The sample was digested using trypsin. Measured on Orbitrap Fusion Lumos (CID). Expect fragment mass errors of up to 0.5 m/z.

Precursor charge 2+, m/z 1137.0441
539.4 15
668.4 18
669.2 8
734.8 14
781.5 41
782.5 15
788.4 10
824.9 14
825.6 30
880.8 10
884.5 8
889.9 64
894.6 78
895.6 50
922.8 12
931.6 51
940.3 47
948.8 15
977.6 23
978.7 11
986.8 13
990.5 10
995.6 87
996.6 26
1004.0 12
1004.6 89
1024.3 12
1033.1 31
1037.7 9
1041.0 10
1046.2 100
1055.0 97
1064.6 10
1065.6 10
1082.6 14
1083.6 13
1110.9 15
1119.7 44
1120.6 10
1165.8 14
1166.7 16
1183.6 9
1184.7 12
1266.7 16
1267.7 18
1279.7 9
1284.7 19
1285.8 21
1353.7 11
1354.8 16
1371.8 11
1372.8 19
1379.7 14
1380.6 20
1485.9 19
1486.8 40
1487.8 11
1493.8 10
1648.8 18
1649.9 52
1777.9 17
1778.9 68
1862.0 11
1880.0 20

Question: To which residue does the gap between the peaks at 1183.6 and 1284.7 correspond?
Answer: The two peaks differ by 101.1; this matches threonine (T), residue mass 101.0.

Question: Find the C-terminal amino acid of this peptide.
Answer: F, phenylalanine.

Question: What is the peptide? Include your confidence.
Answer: [TMT6plex]-HGDEIITSTTSNYETQTF (0.99)

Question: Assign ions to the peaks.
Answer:
ion	m/z
b3	539.4
b4	668.4
b4 M+1	669.2
b5	781.5
b5 M+1	782.5
y6	788.4
y7-H2O	884.5
b6	894.6
b6 M+1	895.6
b15^2	940.3
b7-H2O	977.6
b7-H2O M+1	978.7
b7	995.6
b7 M+1	996.6
b8-H2O	1064.6
b8	1082.6
b9	1183.6
b10-H2O	1266.7
b10	1284.7
b11-H2O	1353.7
b11	1371.8
y12	1379.7
b12	1485.9
b13	1648.8
b14	1777.9
b15-NH3	1862.0